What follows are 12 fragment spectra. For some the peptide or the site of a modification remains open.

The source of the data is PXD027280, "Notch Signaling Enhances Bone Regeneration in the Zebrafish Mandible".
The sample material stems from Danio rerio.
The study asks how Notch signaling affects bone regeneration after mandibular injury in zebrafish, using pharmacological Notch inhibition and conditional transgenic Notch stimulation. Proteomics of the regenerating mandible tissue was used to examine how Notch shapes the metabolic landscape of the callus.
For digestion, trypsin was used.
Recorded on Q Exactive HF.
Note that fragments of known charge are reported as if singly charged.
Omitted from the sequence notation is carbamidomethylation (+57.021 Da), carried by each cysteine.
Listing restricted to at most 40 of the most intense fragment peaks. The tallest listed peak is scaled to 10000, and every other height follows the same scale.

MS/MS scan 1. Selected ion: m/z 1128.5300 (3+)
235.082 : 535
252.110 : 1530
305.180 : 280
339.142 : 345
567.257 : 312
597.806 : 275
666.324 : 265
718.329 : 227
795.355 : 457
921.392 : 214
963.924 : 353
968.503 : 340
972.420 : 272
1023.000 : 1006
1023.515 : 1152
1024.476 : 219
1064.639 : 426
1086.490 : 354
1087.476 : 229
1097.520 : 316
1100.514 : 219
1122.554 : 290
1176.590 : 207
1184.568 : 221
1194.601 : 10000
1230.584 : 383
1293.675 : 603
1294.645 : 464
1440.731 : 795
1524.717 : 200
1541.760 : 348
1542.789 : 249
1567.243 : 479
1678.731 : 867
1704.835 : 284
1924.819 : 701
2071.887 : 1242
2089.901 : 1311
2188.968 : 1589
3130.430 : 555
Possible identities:
* NHSLDVESSTIHDAGDYTFVPEGYTQTLSAK isolated at M+1 (90%)
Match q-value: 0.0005 | Measured neutral mass: 3382.568 Da (M+1 peak)
Marked peaks: 235.082: b2-17; 252.110: b2; 305.180: y3; 339.142: b3; 567.257: b5; 597.806: y11^2+; 666.324: b6; 718.329: b13^2+; 795.355: b7; 921.392: b17^2+; 968.503: y9; 1086.490: b20-17^2+; 1100.514: y20^2+; 1176.590: y11-18; 1194.601: y11; 1293.675: y12; 1440.731: y13; 1541.760: y14; 1678.731: b16; 1704.835: y15; 1924.819: b18-18; 2071.887: b19-18; 2089.901: b19; 2188.968: b20

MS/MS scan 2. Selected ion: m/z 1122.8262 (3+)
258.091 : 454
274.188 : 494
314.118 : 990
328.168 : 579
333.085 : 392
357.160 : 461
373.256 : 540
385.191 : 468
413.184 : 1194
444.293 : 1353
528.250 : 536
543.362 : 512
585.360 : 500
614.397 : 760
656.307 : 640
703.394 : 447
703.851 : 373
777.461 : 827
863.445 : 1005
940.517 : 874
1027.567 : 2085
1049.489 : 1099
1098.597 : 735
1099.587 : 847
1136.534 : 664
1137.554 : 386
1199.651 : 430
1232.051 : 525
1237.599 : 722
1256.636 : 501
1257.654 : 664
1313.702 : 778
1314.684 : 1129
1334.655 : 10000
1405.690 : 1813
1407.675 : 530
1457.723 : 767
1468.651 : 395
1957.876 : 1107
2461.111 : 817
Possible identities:
* DCGVLM(ox)GNWSNCYTDGIAPTSWCGSSAILR isolated at M+2 (55%)
* other (45%)
Measured neutral mass: 3365.457 Da (M+2 peak)
Marked peaks: 333.085: b3; 863.445: y8; 1237.599: y11; 1334.655: y12; 1405.690: y13

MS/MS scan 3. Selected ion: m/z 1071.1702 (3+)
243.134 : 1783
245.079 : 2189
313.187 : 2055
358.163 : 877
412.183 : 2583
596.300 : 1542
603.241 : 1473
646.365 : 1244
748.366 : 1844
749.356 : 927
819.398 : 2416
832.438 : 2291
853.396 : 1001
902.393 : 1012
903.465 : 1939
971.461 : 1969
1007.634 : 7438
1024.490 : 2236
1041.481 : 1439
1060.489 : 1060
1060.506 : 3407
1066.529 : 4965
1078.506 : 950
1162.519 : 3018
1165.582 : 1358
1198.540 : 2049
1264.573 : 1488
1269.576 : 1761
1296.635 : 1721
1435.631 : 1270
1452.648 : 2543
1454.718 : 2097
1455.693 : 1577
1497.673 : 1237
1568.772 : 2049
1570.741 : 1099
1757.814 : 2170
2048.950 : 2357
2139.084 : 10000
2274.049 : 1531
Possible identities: none found
Measured neutral mass: 3210.489 Da

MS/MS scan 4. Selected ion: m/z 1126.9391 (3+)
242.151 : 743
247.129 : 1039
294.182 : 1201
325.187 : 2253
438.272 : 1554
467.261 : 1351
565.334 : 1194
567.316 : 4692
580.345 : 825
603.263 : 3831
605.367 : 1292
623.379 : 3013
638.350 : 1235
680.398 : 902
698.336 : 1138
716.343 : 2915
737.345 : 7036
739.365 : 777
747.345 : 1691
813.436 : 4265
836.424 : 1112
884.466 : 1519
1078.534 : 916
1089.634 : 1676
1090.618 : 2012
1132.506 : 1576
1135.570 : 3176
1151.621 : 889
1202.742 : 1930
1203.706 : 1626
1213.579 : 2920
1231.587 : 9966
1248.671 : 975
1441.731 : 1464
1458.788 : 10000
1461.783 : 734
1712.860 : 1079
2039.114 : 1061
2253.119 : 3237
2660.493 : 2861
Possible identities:
* SSAELDIPPTLTLPQ(deam)IQIPLLGLEVPENSYK isolated at M+2 (40%)
* SSAELDIPPTLTLPQIQ(deam)IPLLGLEVPENSYK isolated at M+2 (35%)
* SSAELDIPPTLTLPQIQIPLLGLEVPENSYK isolated at M+3 (15%)
The extra dalton could be deamidation or an isotope peak.
Measured neutral mass: 3377.795 Da (M+2 peak)
Marked peaks, assuming the first: 603.263: b6; 623.379: internal-PPTLTL; 698.336: b7-18; 716.343: b7; 737.345: y6; 836.424: y7; 1078.534: y9; 1135.570: y10; 1248.671: y11; 1441.731: y13-17; 1458.788: y13; 2039.114: y18

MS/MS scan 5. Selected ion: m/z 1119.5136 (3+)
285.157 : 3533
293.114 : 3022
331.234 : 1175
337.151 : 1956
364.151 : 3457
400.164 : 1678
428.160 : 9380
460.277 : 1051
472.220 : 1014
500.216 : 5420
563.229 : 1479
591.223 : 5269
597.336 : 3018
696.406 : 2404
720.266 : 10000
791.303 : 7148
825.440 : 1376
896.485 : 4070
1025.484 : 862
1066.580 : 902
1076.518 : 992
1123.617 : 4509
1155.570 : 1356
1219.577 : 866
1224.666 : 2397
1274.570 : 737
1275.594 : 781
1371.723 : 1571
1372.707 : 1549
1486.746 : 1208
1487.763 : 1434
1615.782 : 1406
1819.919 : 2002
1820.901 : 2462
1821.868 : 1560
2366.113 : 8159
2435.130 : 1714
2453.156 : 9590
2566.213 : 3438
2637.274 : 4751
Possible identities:
* LN(-nh3)GCYEALSGGTTTEGFEDFTGGIAEVHELAK (70%)
* other (30%)
Measured neutral mass: 3355.519 Da
Marked peaks: 293.114: internal-YE; 331.234: y3; 364.151: internal-YEA; 400.164: a4; 428.160: b4; 460.277: y4; 563.229: a5; 591.223: b5; 597.336: y5; 696.406: y6; 720.266: b6; 791.303: b7; 825.440: y7; 896.485: y8; 1025.484: y19^2+; 1066.580: y10; 1123.617: y11; 1224.666: y12; 1371.723: y13; 1486.746: y14; 1615.782: y15; 1819.919: y17; 2366.113: y23; 2435.130: y24-18; 2453.156: y24; 2566.213: y25; 2637.274: y26

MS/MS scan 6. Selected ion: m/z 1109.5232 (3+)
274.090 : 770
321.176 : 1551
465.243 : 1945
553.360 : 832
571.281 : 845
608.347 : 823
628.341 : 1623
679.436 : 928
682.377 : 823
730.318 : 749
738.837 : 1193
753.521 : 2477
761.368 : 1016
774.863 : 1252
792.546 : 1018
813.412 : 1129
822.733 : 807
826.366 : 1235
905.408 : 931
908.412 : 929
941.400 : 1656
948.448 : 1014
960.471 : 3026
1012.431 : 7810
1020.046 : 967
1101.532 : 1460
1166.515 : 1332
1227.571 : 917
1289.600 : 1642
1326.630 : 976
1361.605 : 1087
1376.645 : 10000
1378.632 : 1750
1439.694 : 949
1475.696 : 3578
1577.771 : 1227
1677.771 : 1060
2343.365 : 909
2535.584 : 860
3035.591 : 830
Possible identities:
* KFGNSEYDAPGPNVATTTVSDDVFMTFISSK isolated at M+1 (90%)
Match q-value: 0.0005 | Measured neutral mass: 3325.548 Da (M+1 peak)
Marked peaks: 321.176: y3; 465.243: internal-PGPNV; 682.377: y6; 730.318: b14-17^2+; 738.837: b14^2+; 813.412: y7; 826.366: b7; 941.400: b8; 960.471: y8; 1012.431: b9; 1166.515: b11; 1289.600: y11; 1376.645: y12; 1475.696: y13; 1677.771: y15

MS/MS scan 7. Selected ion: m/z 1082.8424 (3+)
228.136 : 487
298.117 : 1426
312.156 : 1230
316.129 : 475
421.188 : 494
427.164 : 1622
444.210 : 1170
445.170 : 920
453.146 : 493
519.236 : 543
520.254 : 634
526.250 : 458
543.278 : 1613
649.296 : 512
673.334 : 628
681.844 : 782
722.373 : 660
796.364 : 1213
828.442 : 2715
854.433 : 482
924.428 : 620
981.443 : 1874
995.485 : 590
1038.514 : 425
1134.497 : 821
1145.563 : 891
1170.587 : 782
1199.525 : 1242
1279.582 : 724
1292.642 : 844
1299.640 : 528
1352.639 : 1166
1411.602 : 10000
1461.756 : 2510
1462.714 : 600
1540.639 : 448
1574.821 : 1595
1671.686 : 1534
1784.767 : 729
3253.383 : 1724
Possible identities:
* DTINVFPHISHTVIMEPDSMGQFEVNCK isolated at M+1 (99%)
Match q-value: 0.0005 | Measured neutral mass: 3245.505 Da (M+1 peak)
Marked peaks: 228.136: internal-IN; 312.156: b3-18; 421.188: y3; 444.210: b4; 520.254: y4; 526.250: b5-17; 543.278: b5; 649.296: y5; 673.334: b12-17^2+; 681.844: b12^2+; 722.373: b13-18^2+; 796.364: y6; 924.428: y7; 981.443: y8; 1199.525: y10; 1411.602: y12; 1461.756: b13; 1540.639: y13; 1574.821: b14; 1671.686: y14; 1784.767: y15

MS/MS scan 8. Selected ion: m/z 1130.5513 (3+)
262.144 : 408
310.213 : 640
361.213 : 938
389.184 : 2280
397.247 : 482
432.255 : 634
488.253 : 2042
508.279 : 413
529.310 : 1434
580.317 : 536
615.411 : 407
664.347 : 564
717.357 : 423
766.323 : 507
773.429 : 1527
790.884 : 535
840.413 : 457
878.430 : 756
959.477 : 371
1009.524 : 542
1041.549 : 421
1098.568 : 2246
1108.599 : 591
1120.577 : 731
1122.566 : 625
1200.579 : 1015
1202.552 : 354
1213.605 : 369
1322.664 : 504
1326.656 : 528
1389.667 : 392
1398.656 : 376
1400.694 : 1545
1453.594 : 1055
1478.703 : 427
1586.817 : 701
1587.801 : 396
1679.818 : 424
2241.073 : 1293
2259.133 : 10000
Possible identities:
* KQGIPDEQIVVM(ox)MYDDIANNPNNPFPGSIR isolated at M+1 (35%)
* KQGIPDEQIVVMM(ox)YDDIANNPNNPFPGSIR isolated at M+1 (25%)
* other (40%)
The fragments leave the site open.
Measured neutral mass: 3388.632 Da (M+1 peak)
Marked peaks, assuming the first: 389.184: internal-FPGS; 432.255: y4; 529.310: y5; 773.429: y7; 878.430: b8-18; 1009.524: b9; 1098.568: y10; 1108.599: b10; 1326.656: y12

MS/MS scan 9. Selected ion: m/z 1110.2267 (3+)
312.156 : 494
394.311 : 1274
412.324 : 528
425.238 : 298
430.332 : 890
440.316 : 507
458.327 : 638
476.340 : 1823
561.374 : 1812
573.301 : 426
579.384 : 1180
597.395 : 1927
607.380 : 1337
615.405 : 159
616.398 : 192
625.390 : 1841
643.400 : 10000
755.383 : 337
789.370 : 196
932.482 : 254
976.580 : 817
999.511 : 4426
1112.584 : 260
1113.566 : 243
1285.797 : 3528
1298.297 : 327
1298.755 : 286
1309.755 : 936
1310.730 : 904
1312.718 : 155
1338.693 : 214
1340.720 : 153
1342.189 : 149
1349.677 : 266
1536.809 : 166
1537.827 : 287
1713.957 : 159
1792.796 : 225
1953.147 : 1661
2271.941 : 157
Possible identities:
* ELTLPAATAYSDDLLGCPVDLLPISEPATER isolated at M+1 (60%)
* other (40%)
Measured neutral mass: 3327.658 Da (M+1 peak)
Marked peaks: 573.301: y5; 789.370: y7; 999.511: y9; 1112.584: y10; 1340.720: y12; 1536.809: y14

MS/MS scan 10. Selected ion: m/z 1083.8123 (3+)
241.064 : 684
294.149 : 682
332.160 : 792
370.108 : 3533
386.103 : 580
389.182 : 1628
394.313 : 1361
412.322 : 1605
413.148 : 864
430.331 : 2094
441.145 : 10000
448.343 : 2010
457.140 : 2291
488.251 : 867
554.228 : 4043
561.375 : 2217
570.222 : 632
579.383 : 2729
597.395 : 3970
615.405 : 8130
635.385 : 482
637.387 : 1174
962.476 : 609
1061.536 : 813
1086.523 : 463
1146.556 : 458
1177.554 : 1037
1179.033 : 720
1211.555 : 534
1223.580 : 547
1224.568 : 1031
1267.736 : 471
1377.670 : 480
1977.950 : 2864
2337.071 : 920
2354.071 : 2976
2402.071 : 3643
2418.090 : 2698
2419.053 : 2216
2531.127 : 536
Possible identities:
* IDGQQASM(ox)VTVQEN(deam)VTHHFSCQSEGWTR (20%)
* IDGQQASM(ox)VTVQENVTHHFSCQ(deam)SEGWTR (5%)
* other (75%)
Measured neutral mass: 3248.415 Da
Marked peaks, assuming the first: 1146.556: b11

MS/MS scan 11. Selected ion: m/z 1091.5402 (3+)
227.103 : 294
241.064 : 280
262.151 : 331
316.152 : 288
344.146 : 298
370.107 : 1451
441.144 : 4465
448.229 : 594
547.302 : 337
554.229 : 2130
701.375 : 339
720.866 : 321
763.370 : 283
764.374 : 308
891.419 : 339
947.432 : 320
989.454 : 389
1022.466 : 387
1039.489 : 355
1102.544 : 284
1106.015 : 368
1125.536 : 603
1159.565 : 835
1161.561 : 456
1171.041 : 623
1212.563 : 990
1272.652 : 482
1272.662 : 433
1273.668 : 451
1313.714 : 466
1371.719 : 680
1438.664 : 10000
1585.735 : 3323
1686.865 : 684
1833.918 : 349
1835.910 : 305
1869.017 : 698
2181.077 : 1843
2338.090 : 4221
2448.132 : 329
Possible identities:
* KLSATQACELGLVSEVFPESSFQSEVWSR isolated at M+1 (99%)
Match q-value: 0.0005 | Measured neutral mass: 3271.599 Da (M+1 peak)
Marked peaks: 227.103: internal-PE; 262.151: y2; 448.229: y3; 547.302: y4; 720.866: b14-18^2+; 763.370: y6; 764.374: y6 M+1; 891.419: y7; 989.454: b9; 1102.544: b10; 1125.536: y9; 1159.565: b11; 1212.563: y10; 1272.662: b12; 1273.668: b12 M+1; 1371.719: b13; 1438.664: y12; 1585.735: y13; 1686.865: b16; 1833.918: b17

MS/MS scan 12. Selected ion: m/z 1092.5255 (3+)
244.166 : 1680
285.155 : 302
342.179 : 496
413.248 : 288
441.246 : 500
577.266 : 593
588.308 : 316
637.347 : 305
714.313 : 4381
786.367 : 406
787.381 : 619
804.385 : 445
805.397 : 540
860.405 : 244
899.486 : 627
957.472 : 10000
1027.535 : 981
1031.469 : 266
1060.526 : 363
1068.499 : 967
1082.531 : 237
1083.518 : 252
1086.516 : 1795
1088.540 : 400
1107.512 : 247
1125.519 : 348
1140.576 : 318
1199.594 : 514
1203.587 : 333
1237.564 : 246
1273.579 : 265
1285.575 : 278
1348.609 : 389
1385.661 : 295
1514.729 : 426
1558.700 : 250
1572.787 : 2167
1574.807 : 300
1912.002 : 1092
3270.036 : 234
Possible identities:
* NAVGVFSEPSDSTGPITATDEIEPPSVSMDPK isolated at M+1 (90%)
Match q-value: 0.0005 | Measured neutral mass: 3274.555 Da (M+1 peak)
Marked peaks: 244.166: y2; 285.155: b3; 342.179: b4; 413.248: a5; 441.246: b5; 577.266: y5; 588.308: b6; 786.367: b8-18; 804.385: b8; 860.405: y8; 957.472: y9; 1068.499: y10-18; 1086.516: y10; 1199.594: y11; 1273.579: b13-18; 1348.609: b14